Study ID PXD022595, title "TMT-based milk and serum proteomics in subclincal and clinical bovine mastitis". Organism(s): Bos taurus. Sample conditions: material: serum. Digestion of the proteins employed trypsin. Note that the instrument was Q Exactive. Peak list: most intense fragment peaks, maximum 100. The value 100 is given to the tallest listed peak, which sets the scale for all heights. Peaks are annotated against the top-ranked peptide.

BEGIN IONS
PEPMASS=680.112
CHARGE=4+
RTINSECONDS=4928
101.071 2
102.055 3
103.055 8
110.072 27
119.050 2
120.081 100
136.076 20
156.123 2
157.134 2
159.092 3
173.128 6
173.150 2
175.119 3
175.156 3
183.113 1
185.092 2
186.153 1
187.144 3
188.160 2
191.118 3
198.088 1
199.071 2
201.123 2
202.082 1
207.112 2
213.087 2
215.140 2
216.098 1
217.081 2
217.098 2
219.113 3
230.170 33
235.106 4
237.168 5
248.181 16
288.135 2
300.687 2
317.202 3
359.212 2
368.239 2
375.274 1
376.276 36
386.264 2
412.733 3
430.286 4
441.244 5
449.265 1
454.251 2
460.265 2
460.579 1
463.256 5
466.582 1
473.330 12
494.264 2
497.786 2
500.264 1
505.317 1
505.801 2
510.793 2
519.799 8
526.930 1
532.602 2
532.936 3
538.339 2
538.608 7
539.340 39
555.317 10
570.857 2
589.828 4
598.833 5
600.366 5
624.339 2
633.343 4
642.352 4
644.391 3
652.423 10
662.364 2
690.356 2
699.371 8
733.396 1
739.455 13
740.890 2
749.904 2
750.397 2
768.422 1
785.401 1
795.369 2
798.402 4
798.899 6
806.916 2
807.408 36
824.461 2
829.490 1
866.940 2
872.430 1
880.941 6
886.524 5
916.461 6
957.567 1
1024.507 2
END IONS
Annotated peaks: [(376.276, "y1 +K[TMT6plex]"), (539.340, "y2 +Y"), (652.423, "y3 +L"), (739.455, "y4 +S"), (886.524, "y5 +F"), (957.567, "y6 +A"), (600.366, "b3 +[TMT6plex]-RVD"), (300.687, "b3(2+)"), (824.461, "b5 +SH"), (412.733, "b5(2+)"), (463.256, "b6(2+) +T"), (519.799, "b7(2+) +L"), (555.317, "b8(2+) +A"), (598.833, "b9(2+) +S"), (642.352, "b10(2+) +S"), (699.371, "b11(2+) +N"), (466.582, "b11(3+)"), (500.264, "b12(3+) +T"), (807.408, "b13(2+) +D"), (538.608, "b13(3+)"), (880.941, "b14(2+) +F"), (916.461, "b15(2+) +A"), (454.251, "b6-H2O(2+)"), (510.793, "b7-H2O(2+)"), (589.828, "b9-H2O(2+)"), (633.343, "b10-H2O(2+)"), (740.890, "b12-H2O(2+)"), (798.402, "b13-H2O(2+)"), (798.899, "b13-NH3(2+)"), (872.430, "b14-NH3(2+)"), (1024.507, "b17-H2O(2+)"), (173.128, "int. SL-CO"), (183.113, "int. SL-H2O"), (187.144, "int. TL-CO"), (191.118, "int. FA-CO"), (198.088, "int. NT-H2O"), (199.071, "int. TD-H2O"), (201.123, "int. SL"), (202.082, "int. SN"), (207.112, "int. FS-CO"), (215.140, "int. TL"), (216.098, "int. NT"), (217.081, "int. TD"), (217.098, "int. FS-H2O"), (219.113, "int. FA"), (235.106, "int. FS"), (110.072, "H immonium"), (120.081, "F immonium"), (136.076, "Y immonium"), (230.170, "tag ion")]
Call: [TMT6plex]-RVDSHTLASSNTDFAFSLYK[TMT6plex] (confidence 0.99)
Mods: a TMT 6/10/11-plex tag on the N-terminus and a TMT 6/10/11-plex tag on K20; Bond coverage: 16 of 19; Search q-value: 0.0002; Order not fixed by the main ion series: R1-D3, S4-H5